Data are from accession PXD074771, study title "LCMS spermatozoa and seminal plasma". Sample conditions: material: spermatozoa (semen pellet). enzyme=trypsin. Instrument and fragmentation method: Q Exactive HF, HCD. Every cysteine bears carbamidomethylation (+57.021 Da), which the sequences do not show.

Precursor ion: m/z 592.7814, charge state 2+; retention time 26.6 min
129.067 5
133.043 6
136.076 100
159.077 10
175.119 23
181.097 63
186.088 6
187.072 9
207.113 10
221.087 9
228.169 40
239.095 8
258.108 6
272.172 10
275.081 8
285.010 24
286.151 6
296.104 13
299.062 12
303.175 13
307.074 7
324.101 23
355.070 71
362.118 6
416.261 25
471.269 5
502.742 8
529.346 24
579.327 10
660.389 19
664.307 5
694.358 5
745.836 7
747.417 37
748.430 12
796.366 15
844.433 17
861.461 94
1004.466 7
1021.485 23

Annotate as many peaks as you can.
136.08: immonium Y, 861.46: y7, 747.42: y6, 416.26: y3, 529.35: y4, 1021.49: y8, 324.10: b2, 175.12: y1, 660.39: y5, 844.43: y7-NH3, 296.10: a2, 303.18: y2, 275.08: int. CN, 1004.47: y8-NH3, 133.04: immonium C(cam), 286.15: y2-NH3

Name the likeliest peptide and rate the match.
YCNSMILQR
Probability correct: 0.99

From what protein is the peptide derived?
Inactive ribonuclease-like protein 10 (RNASE12, A0A9L0RC94), residues 103 to 111.

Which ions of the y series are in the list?
y1, y2, y3, y4, y5, y6, y7 and y8.